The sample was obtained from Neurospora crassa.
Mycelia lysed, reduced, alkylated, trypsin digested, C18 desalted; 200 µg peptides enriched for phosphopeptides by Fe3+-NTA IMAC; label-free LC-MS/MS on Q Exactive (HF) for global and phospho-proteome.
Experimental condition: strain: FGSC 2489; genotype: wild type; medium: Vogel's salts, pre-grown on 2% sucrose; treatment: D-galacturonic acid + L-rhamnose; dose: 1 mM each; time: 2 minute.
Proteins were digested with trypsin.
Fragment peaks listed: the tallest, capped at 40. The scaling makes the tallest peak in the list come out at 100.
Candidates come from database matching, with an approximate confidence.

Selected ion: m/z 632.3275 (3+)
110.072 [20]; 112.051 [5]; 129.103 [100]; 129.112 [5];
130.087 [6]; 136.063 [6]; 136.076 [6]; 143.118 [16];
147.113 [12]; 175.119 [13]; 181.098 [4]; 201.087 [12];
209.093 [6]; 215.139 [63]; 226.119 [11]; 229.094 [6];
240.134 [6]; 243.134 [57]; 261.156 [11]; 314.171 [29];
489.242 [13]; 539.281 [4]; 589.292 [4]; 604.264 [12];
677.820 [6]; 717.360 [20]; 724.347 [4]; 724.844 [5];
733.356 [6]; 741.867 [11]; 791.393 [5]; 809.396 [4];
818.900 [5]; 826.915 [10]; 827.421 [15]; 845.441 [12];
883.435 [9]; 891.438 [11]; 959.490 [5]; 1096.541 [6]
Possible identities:
1. IEAVKEEHNKLDNNNK | 0.99
Elemental formula: C79H131N25O29
Share of listed intensity explained: 80%
From protein: BZIP transcription factor (NCU00805, Q7SCT7)
Position in protein: 117-132
Labelled peaks: 110.072 -> imm. H | 129.103 -> y1-H2O | 130.087 -> y1-NH3 | 147.113 -> y1 | 201.087 -> int(EA) | 215.139 -> a2 | 229.094 -> int(NN) | 243.134 -> b2 | 261.156 -> y2 | 314.171 -> b3 | 489.242 -> y4 | 604.264 -> y5 | 677.820 -> y11^2+ | 717.360 -> y6 | 733.356 -> y12-NH3^2+ | 741.867 -> y12^2+ | 791.393 -> y13^2+ | 809.396 -> b14-NH3^2+ | 826.915 -> y14^2+ | 827.421 -> y7-H2O | 845.441 -> y7 | 891.438 -> y15^2+ | 959.490 -> y8 | 1096.541 -> y9